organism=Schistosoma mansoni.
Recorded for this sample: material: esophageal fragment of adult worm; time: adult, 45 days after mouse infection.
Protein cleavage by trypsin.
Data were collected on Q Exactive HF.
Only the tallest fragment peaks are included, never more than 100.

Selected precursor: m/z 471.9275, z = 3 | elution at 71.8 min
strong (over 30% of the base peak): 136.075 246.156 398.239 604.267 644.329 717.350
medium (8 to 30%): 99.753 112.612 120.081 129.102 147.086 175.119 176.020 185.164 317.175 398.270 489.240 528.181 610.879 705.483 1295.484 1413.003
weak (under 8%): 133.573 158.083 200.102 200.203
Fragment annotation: 175.119 [y1], 246.156 [y2], 489.240 [y4], 604.267 [y5], 717.350 [y6]
Best hit: ASILAQILDQDAR
Est. probability: 0.90
Alternatives: n/a
Elemental formula: C60H104N18O21
Error: -1.2 ppm
Backbone bonds with an ion: 5 of 12
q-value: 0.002
Protein: Putative programmed cell death (c8198_g8_i1, G4VNL4)
Organism: Schistosoma mansoni